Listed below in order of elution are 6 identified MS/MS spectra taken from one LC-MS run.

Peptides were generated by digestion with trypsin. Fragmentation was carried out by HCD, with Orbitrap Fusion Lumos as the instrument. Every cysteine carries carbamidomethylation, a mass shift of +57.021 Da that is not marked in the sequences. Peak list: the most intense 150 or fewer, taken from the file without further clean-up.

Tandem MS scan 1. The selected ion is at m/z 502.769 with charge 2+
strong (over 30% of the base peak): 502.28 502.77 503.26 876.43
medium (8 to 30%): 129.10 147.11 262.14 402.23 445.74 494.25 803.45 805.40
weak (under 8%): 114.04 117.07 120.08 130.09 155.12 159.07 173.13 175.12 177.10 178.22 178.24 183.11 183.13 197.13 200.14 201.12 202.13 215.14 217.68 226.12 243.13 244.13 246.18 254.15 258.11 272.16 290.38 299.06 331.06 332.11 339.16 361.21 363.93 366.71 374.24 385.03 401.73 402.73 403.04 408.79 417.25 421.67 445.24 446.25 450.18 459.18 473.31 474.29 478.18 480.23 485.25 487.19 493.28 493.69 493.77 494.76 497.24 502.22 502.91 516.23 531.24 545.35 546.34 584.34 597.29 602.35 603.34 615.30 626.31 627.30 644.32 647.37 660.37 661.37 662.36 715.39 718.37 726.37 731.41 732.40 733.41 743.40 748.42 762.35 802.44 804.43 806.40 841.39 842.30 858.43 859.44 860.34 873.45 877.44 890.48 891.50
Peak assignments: 147.11 y1, 262.14 y2, 361.21 y3, 474.29 y4, 603.34 y5, 718.37 y6, 805.40 y7, 876.43 y8, 200.14 b2, 531.24 b5, 644.32 b6, 743.40 b7, 858.43 b8, 129.10 y1-H2O, 130.09 y1-NH3, 244.13 y2-H2O, 183.11 b2-NH3, 626.31 b6-H2O, 627.30 b6-NH3, 726.37 b7-NH3, 841.39 b8-NH3, 493.77 prec-H2O²⁺, 494.25 prec-NH3²⁺, 502.77 prec²⁺, 332.11 int. SDE, 494.76 prec-NH3²⁺ M+1, 806.40 y7 M+1, 859.44 b8 M+1, 877.44 y8 M+1
Shortlist:
1. KASDELVDK | 0.99

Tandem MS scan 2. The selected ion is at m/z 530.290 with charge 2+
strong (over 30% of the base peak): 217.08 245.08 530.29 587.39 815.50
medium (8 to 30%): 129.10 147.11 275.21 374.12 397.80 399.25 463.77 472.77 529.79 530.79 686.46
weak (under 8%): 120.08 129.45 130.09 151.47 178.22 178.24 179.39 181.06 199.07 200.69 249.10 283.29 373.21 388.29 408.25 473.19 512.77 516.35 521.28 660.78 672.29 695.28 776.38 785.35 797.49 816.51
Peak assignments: 147.11 y1, 275.21 y2, 388.29 y3, 516.35 y4, 587.39 y5, 686.46 y6, 815.50 y7, 408.25 y7²⁺, 472.77 y8²⁺, 245.08 b2, 374.12 b3, 473.19 b4, 672.29 b6, 129.10 y1-H2O, 130.09 y1-NH3, 797.49 y7-H2O, 399.25 y7-H2O²⁺, 463.77 y8-H2O²⁺, 217.08 a2, 521.28 prec-H2O²⁺, 530.29 prec²⁺, 816.51 y7 M+1
Shortlist:
1. DEEVAQLKK | 0.99

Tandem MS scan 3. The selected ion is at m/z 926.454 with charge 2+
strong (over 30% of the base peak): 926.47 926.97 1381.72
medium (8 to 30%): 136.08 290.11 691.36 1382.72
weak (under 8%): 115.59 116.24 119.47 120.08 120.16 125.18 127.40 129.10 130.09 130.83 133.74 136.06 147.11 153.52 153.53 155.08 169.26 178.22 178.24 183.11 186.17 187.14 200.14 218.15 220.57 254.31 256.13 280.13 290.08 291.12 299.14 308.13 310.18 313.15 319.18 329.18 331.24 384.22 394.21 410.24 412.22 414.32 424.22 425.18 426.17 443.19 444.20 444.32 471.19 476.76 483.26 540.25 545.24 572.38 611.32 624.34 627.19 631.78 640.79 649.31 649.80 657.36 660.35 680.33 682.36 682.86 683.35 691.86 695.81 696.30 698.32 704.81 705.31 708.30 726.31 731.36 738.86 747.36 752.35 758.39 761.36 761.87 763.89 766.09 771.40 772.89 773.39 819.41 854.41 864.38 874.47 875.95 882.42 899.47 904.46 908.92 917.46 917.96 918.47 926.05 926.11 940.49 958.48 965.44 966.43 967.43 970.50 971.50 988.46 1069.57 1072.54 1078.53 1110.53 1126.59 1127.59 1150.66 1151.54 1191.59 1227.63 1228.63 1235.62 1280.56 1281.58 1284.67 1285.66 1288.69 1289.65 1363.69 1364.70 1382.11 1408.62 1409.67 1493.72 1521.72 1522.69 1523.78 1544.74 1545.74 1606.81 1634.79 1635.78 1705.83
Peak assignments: 147.11 y1, 310.18 y2, 424.22 y3, 624.34 y5, 771.40 y6, 899.47 y7, 970.50 y8, 1069.57 y9, 1126.59 y10, 1227.63 y11, 1284.67 y12, 1381.72 y13, 691.36 y13²⁺, 772.89 y14²⁺, 308.13 b3, 471.19 b4, 726.31 b7, 129.10 y1-H2O, 130.09 y1-NH3, 682.36 y13-H2O²⁺, 682.86 y13-NH3²⁺, 763.89 y14-H2O²⁺, 290.11 b3-H2O, 708.30 b7-H2O, 864.38 b9-H2O, 280.13 a3, 443.19 a4, 698.32 a7, 155.08 int. PG, 256.13 int. PGT, 313.15 int. PGTG, 412.22 int. PGTGV, 483.26 int. PGTGVA, 120.08 immonium F, 136.08 immonium Y, 291.12 b3-H2O M+1, 691.86 y13²⁺ M+1, 773.39 y14²⁺ M+1, 971.50 y8 M+1, 1127.59 y10 M+1, 1228.63 y11 M+1, 1285.66 y12 M+1, 1382.72 y13 M+1
Shortlist:
1. GSYYPGTGVAQFSINYK | 0.99
Looks chimeric with: TLNDMRQEYEQLIAK (2+), giving 218.15 y2, 329.18 b3, 331.24 y3, 444.32 y4, 572.38 y5, 988.46 b8, 1280.56 b10, 1408.62 b11, 1634.79 b13, 1705.83 b14

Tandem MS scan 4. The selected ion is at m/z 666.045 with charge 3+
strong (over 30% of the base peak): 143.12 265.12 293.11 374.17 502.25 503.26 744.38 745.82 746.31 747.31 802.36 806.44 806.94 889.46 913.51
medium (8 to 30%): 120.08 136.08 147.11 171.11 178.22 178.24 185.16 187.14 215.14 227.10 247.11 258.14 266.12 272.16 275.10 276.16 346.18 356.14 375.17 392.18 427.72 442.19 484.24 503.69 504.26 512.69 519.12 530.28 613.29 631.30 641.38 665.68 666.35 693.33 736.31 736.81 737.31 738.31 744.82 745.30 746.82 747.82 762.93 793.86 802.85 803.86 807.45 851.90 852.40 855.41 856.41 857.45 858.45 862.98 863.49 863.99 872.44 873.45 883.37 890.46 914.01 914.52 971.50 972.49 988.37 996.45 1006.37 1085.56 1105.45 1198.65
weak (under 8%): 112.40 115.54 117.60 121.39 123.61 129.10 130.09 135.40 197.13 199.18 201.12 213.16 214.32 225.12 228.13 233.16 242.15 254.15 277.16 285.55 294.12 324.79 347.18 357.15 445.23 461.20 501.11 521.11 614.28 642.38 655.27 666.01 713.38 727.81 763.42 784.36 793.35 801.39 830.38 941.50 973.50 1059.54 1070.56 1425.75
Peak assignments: 147.11 y1, 641.38 y6, 857.45 y8, 972.49 y9, 1085.56 y10, 1198.65 y11, 1425.75 y13, 713.38 y13²⁺, 762.93 y14²⁺, 806.44 y15²⁺, 862.98 y16²⁺, 913.51 y17²⁺, 171.11 b2, 272.16 b3, 129.10 y1-H2O, 130.09 y1-NH3, 254.15 b3-H2O, 143.12 a2, 642.38 y6 M+1, 806.94 y15²⁺ M+1, 858.45 y8 M+1, 863.49 y16²⁺ M+1, 863.99 y16²⁺ M+2, 914.01 y17²⁺ M+1, 973.50 y9 M+1
Shortlist:
1. GITISVNLLLDSEPSGRPK | 0.99

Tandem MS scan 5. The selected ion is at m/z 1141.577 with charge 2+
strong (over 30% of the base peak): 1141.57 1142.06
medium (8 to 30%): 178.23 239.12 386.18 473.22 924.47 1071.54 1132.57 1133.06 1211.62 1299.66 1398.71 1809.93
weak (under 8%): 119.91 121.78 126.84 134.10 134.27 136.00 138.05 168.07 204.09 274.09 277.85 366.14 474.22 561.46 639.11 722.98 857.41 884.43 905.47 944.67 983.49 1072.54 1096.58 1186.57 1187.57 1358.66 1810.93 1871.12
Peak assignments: 924.47 y9, 1071.54 y10, 1186.57 y11, 1299.66 y12, 1398.71 y13, 1809.93 y17, 905.47 y17²⁺, 239.12 b2, 386.18 b3, 473.22 b4, 884.43 b8, 983.49 b9, 1096.58 b10, 1211.62 b11, 1358.66 b12, 1132.57 prec-H2O²⁺, 1133.06 prec-NH3²⁺, 1141.57 prec²⁺, 474.22 b4 M+1, 1072.54 y10 M+1, 1187.57 y11 M+1, 1810.93 y17 M+1
Shortlist:
1. THFSPSNIVLDFPSAGPGPWR | 0.90

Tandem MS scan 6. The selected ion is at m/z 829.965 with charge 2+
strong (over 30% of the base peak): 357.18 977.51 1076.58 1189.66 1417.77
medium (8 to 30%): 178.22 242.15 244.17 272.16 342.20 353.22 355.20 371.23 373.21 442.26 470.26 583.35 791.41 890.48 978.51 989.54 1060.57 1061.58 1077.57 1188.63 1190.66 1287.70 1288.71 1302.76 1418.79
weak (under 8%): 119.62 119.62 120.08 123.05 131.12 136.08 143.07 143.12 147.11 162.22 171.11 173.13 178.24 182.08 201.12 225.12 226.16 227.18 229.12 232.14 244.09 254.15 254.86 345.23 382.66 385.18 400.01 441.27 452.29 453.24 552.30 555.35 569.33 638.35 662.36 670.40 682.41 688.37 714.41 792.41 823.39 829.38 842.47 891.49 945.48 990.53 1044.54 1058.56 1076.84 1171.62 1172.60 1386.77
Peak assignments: 232.14 y2, 345.23 y3, 662.36 y6, 791.41 y7, 890.48 y8, 977.51 y9, 1076.58 y10, 1189.66 y11, 1302.76 y12, 1417.77 y13, 242.15 b2, 357.18 b3, 470.26 b4, 583.35 b5, 682.41 b6, 1058.56 y10-H2O, 225.12 b2-NH3, 453.24 b4-NH3, 555.35 a5, 143.12 int. IG-CO, 171.11 int. IG, 201.12 int. DI-CO, 227.18 int. IL, 229.12 int. DI, 244.09 int. QD, 342.20 int. DIL, 441.27 int. DILV, 792.41 y7 M+1, 891.49 y8 M+1, 978.51 y9 M+1, 1077.57 y10 M+1, 1190.66 y11 M+1, 1418.79 y13 M+1
Shortlist:
1. LQDILVSVESMVIGR | 0.99